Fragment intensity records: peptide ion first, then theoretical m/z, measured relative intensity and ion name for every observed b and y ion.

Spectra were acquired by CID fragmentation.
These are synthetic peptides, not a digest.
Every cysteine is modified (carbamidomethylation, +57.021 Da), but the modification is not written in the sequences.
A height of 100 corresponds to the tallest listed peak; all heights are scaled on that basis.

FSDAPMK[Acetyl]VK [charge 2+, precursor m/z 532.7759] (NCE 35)
644.380;100 <y5>,830.444;56 <y7>,421.172;39 <b4>,350.135;20 <b3>,715.417;19 <y6>,235.108;17 <b2>
918.439;10 <b8>,917.476;9 <y8>,274.167;4 <y4^2>,819.371;4 <b7>,246.181;3 <y2>,322.694;3 <y5^2>
415.726;3 <y7^2>,416.287;3 <y3>,459.242;2 <y8^2>,518.225;2 <b5>,547.327;2 <y4>,649.265;1 <b6>

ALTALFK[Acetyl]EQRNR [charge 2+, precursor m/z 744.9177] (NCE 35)
573.322;100 <y4>,1314.716;70 <b11>,652.857;56 <y10^2>,1200.674;47 <b10>,357.213;40 <b4>,1132.622;37 <y8>
566.815;33 <y8^2>,602.333;31 <y9^2>,286.176;29 <b3>,289.162;22 <y2>,470.297;22 <b5>,657.862;21 <b11^2>
702.364;20 <y5>,872.470;20 <y6>,916.514;20 <b8>,617.366;19 <b6>,709.399;19 <y11^2>,510.273;17 <y7^2>
787.471;16 <b7>,1019.538;16 <y7>,436.738;13 <y6^2>,445.263;10 <y3>,458.761;7 <b8^2>,1203.659;4 <y9>
394.239;3 <b7^2>,1044.572;3 <b9>,1304.707;3 <y10>

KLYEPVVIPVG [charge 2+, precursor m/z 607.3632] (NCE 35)
942.566;100 <b8>,272.160;58 <y3>,569.847;27 <b10^2>,520.313;20 <b9^2>,829.482;18 <b7>,385.245;14 <y4>
534.292;6 <b4>,680.434;5 <y7>,730.413;4 <b6>,471.787;3 <b8^2>

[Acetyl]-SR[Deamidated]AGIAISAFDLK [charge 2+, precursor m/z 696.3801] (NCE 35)
680.361;100 <y6>,864.483;74 <y8>,599.315;64 <b6>,528.278;46 <b5>,793.445;45 <y7>,593.329;42 <y5>
712.399;38 <b7>,415.194;34 <b4>,1034.588;32 <y10>,1017.536;29 <b10>,522.292;26 <y4>,375.224;22 <y3>
631.859;21 <y12^2>,799.431;16 <b8>,1105.625;16 <y11>,1132.563;14 <b11>,260.197;13 <y2>,977.567;13 <y9>
358.172;12 <b3>,1245.647;10 <b12>,287.135;7 <b2>,870.468;7 <b9>,623.327;4 <b12^2>,340.684;3 <y6^2>
489.287;3 <y9^2>,566.785;3 <b11^2>,397.226;1 <y7^2>,1262.710;1 <y12>

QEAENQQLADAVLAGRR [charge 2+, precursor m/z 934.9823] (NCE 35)
742.468;100 <y7>,806.432;59 <y15^2>,706.392;36 <y13^2>,1127.496;22 <b10>,572.231;4 <b5>,847.926;4 <b16^2>
857.495;4 <y8>,870.953;4 <y16^2>,1694.846;4 <b16>,700.290;3 <b6>,770.913;3 <y14^2>,828.348;3 <b7>
671.431;2 <y6>,1012.469;2 <b9>,1041.616;2 <y10>,1297.602;2 <b12>,1411.776;2 <y13>,459.279;1 <y4>
585.341;1 <y11^2>,941.432;1 <b8>

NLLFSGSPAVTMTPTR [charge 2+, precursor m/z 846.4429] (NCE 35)
973.514;100 <y9>,706.355;64 <y6>,1204.599;58 <y12>,1351.667;47 <y13>,1117.567;39 <y11>,732.879;35 <y14^2>
986.531;32 <b10>,719.372;30 <b7>,341.218;25 <b3>,805.424;24 <y7>,1060.546;24 <y10>,474.267;19 <y4>
373.219;18 <y3>,887.462;18 <b9>,676.337;17 <y13^2>,1319.666;16 <b13>,1218.619;15 <b12>,488.287;14 <b4>
605.308;12 <y5>,789.421;12 <y15^2>,575.319;10 <b5>,602.803;9 <y12^2>,632.340;6 <b6>,1087.578;5 <b11>
1464.752;5 <y14>,559.287;4 <y11^2>,816.425;3 <b8>,530.776;2 <y10^2>,876.461;2 <y8>,1517.767;2 <b15>
487.260;1 <y9^2>

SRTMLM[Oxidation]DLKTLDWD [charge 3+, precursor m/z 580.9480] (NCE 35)
804.400;100 <b13^2>,711.360;70 <b12^2>,653.846;29 <b11^2>,482.733;10 <b8^2>,368.678;8 <b6^2>,320.124;7 <y2>
503.248;7 <y8^2>,548.235;7 <y4>,777.378;6 <y6>,546.781;5 <b9^2>,435.151;4 <y3>,597.305;4 <b10^2>
698.828;4 <y11^2>,964.459;4 <b8>,426.191;3 <b7^2>,649.283;3 <y5>,445.735;2 <y7^2>,476.229;2 <b4>
589.313;2 <b5>,633.308;2 <y10^2>,736.348;2 <b6>,749.352;2 <y12^2>,851.375;2 <b7>,1005.489;2 <y8>
389.193;1 <y6^2>

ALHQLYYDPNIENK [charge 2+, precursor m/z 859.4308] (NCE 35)
714.378;100 <y6>,1004.484;75 <b8>,767.370;64 <y12^2>,1155.532;59 <y9>,726.393;36 <b6>,992.468;36 <y8>
563.330;31 <b5>,1268.616;31 <y10>,829.405;27 <y7>,889.457;24 <b7>,1328.663;18 <b11>,1396.674;17 <y11>
450.246;15 <b4>,1457.706;11 <b12>,322.187;7 <b3>,823.912;7 <y13^2>,390.198;5 <y3>,698.841;5 <y11^2>
1215.579;4 <b10>,261.156;3 <y2>,786.378;3 <b13^2>,1571.749;3 <b13>,503.282;2 <y4>,664.835;2 <b11^2>
617.325;1 <y5>

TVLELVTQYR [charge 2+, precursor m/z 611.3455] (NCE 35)
567.289;100 <y4>,338.182;78 <y2>,666.357;62 <y5>,511.287;61 <y8^2>,655.403;49 <b6>,1021.568;49 <y8>
884.509;46 <b8>,466.241;39 <y3>,779.441;38 <y6>,556.334;30 <b5>,908.484;30 <y7>,756.450;19 <b7>
443.250;17 <b4>,1047.572;14 <b9>,201.123;12 <b2>,314.207;8 <b3>,175.119;2 <y1>,560.822;2 <y9^2>

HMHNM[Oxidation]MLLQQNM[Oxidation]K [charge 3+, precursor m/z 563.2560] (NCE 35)
456.188;100 <b7^2>,512.730;69 <b8^2>,777.392;56 <y6>,399.646;52 <b6^2>,536.250;52 <y4>,664.308;42 <y5>
334.126;25 <b5^2>,576.759;23 <b9^2>,640.788;17 <b10^2>,520.208;15 <b4>,890.476;15 <y7>,389.200;12 <y6^2>
408.191;12 <y3>,911.368;12 <b7>,445.742;10 <y7^2>,771.328;10 <b12^2>,260.608;8 <b4^2>,511.262;8 <y8^2>
641.801;8 <y10^2>,667.244;8 <b5>,798.284;8 <b6>,697.810;6 <b11^2>,1024.453;6 <b8>,332.658;4 <y5^2>
406.166;4 <b3>,584.780;4 <y9^2>,710.331;4 <y11^2>,775.851;4 <y12^2>,1021.517;4 <y8>,269.107;2 <b2>
294.148;2 <y2>

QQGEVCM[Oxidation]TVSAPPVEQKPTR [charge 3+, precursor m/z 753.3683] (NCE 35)
526.298;100 <y9^2>,858.924;67 <y15^2>,908.458;51 <y16^2>,1051.589;37 <y9>,1001.490;34 <y18^2>,605.333;24 <y11^2>
561.817;16 <y10^2>,778.909;13 <y14^2>,705.391;12 <y13^2>,654.867;11 <y12^2>,1209.659;11 <y11>,954.537;9 <y8>
477.772;6 <y8^2>,373.219;5 <y3>,501.314;3 <y4>,542.257;3 <b5>,972.979;3 <y17^2>,1122.627;3 <y10>
1207.508;3 <b11>,315.190;2 <y5^2>,379.711;2 <y6^2>,629.373;2 <y5>,758.416;2 <y6>,857.484;2 <y7>
950.371;1 <b8>